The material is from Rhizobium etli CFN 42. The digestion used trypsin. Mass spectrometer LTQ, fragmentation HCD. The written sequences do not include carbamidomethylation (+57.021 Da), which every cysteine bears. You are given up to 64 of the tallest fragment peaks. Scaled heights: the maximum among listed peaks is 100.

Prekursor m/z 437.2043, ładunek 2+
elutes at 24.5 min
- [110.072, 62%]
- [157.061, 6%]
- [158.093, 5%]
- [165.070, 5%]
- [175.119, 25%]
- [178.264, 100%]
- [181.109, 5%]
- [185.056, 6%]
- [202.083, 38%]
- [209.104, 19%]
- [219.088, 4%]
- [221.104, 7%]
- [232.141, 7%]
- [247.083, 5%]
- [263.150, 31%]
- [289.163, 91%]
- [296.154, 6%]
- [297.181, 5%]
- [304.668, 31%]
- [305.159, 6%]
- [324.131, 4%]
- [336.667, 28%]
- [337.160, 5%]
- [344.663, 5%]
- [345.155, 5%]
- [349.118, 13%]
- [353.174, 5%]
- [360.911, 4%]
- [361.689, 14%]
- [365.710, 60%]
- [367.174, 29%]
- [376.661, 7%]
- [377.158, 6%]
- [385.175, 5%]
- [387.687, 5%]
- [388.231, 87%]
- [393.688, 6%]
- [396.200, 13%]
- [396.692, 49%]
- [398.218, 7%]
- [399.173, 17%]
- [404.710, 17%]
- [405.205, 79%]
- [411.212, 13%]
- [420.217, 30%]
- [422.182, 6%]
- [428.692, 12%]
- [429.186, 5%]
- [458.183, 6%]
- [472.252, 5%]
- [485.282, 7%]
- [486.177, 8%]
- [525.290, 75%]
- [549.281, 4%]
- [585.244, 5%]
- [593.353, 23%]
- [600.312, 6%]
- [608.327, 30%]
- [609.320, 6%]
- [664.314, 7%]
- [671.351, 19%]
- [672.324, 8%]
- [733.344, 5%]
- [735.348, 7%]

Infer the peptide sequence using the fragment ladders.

Precursor at m/z 437.2043 and 2+, hence neutral mass 872.394 Da.

From a start of water plus a proton (19.018), the y ions read from the C-terminal end:
y1 175.119: +156.101 = R
y2 232.141: +57.022 = G
y3 289.163: +57.022 = G
y4 388.231: +99.068 = V
y5 525.290: +137.059 = H
y6 672.324: +147.034 = M(+15.99)
What is left from the last y ion to MH+: 201.08 = a gap, perhaps N + S

b series, N-terminal residue first, counted from a proton (1.007):
b2 202.083: +201.076 = a gap, perhaps N + S
b3 349.118: +147.035 = M(+15.99)
b4 486.177: +137.059 = H
b5 585.244: +99.067 = V
What is left from the last b ion to MH+ less water: 270.15 = a gap, perhaps N + R

The steps fix <gap 201.076>M[+15.9949]HVGGR, where a mass stands for residues that they leave open.

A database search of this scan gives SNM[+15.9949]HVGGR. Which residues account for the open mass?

201.076 = SN (calculated 201.075)
Whole peptide: calculated 872.392 Da, measured 872.394.

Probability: 0.99
Peaks accounted for:
| m/z | ion |
|---|---|
| 289.16 | y3 |
| 388.23 | y4 |
| 405.21 | prec-CH4SO++ |
| 525.29 | y5 |
| 110.07 | immonium H |
| 202.08 | b2 |
| 263.15 | y5++ |
| 304.67 | y6-CH4SO++ |
| 608.33 | y6-CH4SO |
| 336.67 | y6++ |
| 175.12 | y1 |
| 361.69 | y7-CH4SO++ |
| 349.12 | b3 |
| 428.69 | prec-NH3++ |
| 486.18 | b4 |
| 672.32 | y6 |
| 232.14 | y2 |
| 458.18 | a4 |
| 185.06 | b2-NH3 |
| 393.69 | y7++ |
| 422.18 | b4-CH4SO |
| 158.09 | y1-NH3 |
| 585.24 | b5 |
| 385.18 | y7-NH3++ |
Probable second peptide in the scan: HADQM[+15.9949]VR, 2+, precursor 436.71. Ions: b2 209.10, b3 324.13, y4 549.28, y5 664.31, y6 735.35